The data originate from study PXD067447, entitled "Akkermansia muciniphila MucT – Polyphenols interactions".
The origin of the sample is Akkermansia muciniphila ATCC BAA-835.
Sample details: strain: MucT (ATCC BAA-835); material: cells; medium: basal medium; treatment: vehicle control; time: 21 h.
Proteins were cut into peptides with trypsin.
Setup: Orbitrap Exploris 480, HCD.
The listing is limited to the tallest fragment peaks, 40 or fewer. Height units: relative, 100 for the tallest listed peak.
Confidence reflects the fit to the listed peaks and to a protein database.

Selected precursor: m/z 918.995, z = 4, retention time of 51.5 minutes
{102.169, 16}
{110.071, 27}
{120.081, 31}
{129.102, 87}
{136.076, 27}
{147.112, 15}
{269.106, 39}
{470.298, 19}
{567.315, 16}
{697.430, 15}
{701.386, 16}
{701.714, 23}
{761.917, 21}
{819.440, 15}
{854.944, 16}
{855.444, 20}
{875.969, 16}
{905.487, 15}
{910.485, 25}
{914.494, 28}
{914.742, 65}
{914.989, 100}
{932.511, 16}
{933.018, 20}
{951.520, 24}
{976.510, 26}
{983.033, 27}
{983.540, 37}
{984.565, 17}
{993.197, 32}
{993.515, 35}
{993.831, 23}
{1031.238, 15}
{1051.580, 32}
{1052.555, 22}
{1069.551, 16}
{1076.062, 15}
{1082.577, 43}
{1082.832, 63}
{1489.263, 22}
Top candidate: KDLLNISSLTDEEIHTLLDSAGPMKELFTKSVK
Match confidence: 0.90
PTMs: none; Explained intensity: 59%; Source protein: Aspartate carbamoyltransferase catalytic subunit (pyrB, B2ULR3); Species: Akkermansia muciniphila; Stretches of unproven order: K1-L4, N5-I6, S7-L9, T10-I14, S20-V32
Explained peaks:
{102.169, 16} unknown
{110.071, 27} imm(H)
{120.081, 31} imm(F)
{129.102, 87} y1-18
{136.076, 27} unknown
{147.112, 15} y1
{269.106, 39} unknown
{470.298, 19} b4
{567.315, 16} b5-17
{697.430, 15} b6
{701.386, 16} y19^3+
{701.714, 23} unknown
{761.917, 21} y14^2+
{819.440, 15} y15^2+
{854.944, 16} b15^2+
{855.444, 20} b15^2+ 13C
{875.969, 16} y16^2+
{905.487, 15} unknown
{910.485, 25} unknown
{914.494, 28} precursor-18^4+
{914.742, 65} precursor-17^4+
{914.989, 100} precursor-17^4+ 13C
{932.511, 16} y17^2+
{933.018, 20} y17^2+ 13C
{951.520, 24} unknown
{976.510, 26} unknown
{983.033, 27} y18^2+
{983.540, 37} y18^2+ 13C
{984.565, 17} b9
{993.197, 32} unknown
{993.515, 35} unknown
{993.831, 23} unknown
{1031.238, 15} unknown
{1051.580, 32} y19^2+
{1052.555, 22} unknown
{1069.551, 16} unknown
{1076.062, 15} b19^2+
{1082.577, 43} unknown
{1082.832, 63} unknown
{1489.263, 22} unknown